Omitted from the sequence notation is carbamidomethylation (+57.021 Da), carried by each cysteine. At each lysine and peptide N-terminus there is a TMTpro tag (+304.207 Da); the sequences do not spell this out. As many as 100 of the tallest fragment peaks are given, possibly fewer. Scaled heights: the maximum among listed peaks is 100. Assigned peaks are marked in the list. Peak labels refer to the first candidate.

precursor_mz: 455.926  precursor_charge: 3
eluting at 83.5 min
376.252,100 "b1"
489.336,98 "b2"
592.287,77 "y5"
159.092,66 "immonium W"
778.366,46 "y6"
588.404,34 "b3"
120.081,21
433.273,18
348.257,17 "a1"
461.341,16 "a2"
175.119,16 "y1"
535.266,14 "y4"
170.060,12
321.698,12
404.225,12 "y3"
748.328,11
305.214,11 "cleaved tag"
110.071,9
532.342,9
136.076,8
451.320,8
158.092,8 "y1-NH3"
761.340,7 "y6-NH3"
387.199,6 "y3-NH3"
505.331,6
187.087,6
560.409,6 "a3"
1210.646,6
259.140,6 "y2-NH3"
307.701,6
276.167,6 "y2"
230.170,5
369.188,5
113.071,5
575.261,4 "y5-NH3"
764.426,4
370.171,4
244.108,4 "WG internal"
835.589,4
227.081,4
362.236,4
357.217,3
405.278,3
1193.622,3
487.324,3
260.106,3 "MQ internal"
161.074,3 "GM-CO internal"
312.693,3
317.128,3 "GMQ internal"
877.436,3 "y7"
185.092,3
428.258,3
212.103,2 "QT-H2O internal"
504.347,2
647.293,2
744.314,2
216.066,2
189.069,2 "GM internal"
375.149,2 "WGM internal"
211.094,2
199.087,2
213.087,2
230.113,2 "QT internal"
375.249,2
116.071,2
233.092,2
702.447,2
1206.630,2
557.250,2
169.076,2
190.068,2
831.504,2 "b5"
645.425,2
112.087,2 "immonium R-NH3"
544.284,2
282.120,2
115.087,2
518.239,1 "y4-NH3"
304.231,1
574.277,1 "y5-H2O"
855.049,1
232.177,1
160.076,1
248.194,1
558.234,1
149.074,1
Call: AIVWGMQTR
Confidence: very high, 99%
Chemical formula: C55[13C]7H101N15[15N]2O15S
Calculated mass: 1364.7559 Da
Share of listed intensity explained: 71%
Cleavages seen: 8 of 8
Neutral mass: 1364.756 Da
Stretches of unproven order: none

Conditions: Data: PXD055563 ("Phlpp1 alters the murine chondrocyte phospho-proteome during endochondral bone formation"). Taxon: Mus musculus. Recorded for this sample: material: chondrocytes; extract: total protein (unenriched); fraction: 06. Proteins were proteolysed with trypsin. These spectra were measured on Orbitrap Fusion Lumos.